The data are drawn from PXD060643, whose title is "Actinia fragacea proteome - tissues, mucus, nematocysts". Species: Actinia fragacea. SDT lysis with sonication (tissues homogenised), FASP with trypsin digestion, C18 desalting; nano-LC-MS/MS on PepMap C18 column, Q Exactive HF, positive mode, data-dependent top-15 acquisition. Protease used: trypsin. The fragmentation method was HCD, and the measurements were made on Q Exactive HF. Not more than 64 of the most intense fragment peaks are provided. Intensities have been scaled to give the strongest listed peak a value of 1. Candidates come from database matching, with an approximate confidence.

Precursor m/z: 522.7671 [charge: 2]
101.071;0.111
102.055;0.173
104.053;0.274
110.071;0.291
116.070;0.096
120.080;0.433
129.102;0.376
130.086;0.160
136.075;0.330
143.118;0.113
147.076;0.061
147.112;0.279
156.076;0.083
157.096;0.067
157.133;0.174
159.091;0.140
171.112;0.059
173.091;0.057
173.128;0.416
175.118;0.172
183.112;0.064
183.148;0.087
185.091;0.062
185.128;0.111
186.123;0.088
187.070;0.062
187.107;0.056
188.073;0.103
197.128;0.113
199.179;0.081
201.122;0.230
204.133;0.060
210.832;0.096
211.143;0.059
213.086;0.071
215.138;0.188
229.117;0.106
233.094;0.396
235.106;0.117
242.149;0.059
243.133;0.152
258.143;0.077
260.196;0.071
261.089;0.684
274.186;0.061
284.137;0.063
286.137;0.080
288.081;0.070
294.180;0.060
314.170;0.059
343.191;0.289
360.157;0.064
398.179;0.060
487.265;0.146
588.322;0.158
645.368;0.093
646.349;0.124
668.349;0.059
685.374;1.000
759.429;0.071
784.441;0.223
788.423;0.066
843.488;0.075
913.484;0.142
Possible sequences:
1. MEVPWNLR: secure
Modifications: none
Chemical formula: C47H73N13O12S
Error: -2.5 ppm
Bond coverage: 5 of 7
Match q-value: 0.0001
Protein: WD repeat-containing protein 63-like isoform X1 (LOC116302680, A0A6P8IM32)
Stretches of unproven order: W5-L7
What each peak is: imm(E) = 102.055, imm(M) = 104.053, imm(W) = 159.091, y1 = 175.118, a2 = 233.094, b2 = 261.089, y5++ = 343.191, b3 = 360.157, int. PWN = 398.179, y4 = 588.322, y5-NH3 = 668.349, y5 = 685.374, y6 = 784.441, y7 = 913.484